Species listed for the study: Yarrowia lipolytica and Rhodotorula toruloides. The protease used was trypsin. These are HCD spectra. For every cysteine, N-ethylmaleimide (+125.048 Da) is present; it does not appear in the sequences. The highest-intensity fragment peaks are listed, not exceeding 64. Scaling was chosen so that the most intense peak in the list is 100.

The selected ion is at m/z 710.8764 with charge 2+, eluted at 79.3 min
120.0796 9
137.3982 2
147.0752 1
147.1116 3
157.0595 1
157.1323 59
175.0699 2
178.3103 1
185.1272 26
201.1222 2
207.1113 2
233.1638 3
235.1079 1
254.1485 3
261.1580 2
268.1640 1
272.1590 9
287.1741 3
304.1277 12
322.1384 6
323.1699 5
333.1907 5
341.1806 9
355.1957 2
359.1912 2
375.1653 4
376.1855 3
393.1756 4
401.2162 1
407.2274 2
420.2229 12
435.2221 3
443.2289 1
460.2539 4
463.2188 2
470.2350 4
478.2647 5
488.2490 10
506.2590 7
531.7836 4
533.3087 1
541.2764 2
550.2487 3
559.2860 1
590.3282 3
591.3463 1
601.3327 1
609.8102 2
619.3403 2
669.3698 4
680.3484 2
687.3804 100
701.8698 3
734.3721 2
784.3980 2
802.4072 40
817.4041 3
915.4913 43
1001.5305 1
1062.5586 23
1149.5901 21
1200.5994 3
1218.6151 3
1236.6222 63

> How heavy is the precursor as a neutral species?
Applying (m/z − 1.00728) × 2 yields 1419.738 Da.

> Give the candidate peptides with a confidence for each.
AISSFIDPGLSWK
Certainty: 0.99

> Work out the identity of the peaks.
120.08 (F immonium) | 147.08 (int. SS-CO) | 147.11 (y1) | 157.06 (int. SS-H2O) | 157.13 (a2) | 175.07 (int. SS) | 185.13 (b2) | 201.12 (int. IS) | 207.11 (int. SF-CO) | 233.16 (int. FI-CO) | 235.11 (int. SF) | 254.15 (b3-H2O) | 261.16 (int. FI) | 268.16 (int. PGL) | 272.16 (b3) | 304.13 (int. SSF-H2O) | 322.14 (int. SSF) | 333.19 (y2) | 341.18 (b4-H2O) | 355.20 (int. PGLS) | 359.19 (b4) | 376.19 (int. FID) | 420.22 (y3) | 435.22 (int. ISSF) | 463.22 (int. SFID) | 478.26 (a5) | 488.25 (b5-H2O) | 506.26 (b5) | 531.78 (y9++) | 533.31 (y4) | 541.28 (int. PGLSW) | 590.33 (y5) | 591.35 (a6) | 601.33 (b6-H2O) | 609.81 (y11-H2O++) | 619.34 (b6) | 669.37 (y6-H2O) | 687.38 (y6) | 701.87 (p-H2O++) | 734.37 (b7) | 784.40 (y7-H2O) | 802.41 (y7) | 915.49 (y8) | 1001.53 (b10) | 1062.56 (y9) | 1149.59 (y10) | 1218.62 (y11-H2O) | 1236.62 (y11)

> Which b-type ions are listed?
b2, b3, b4, b5, b6, b7 and b10.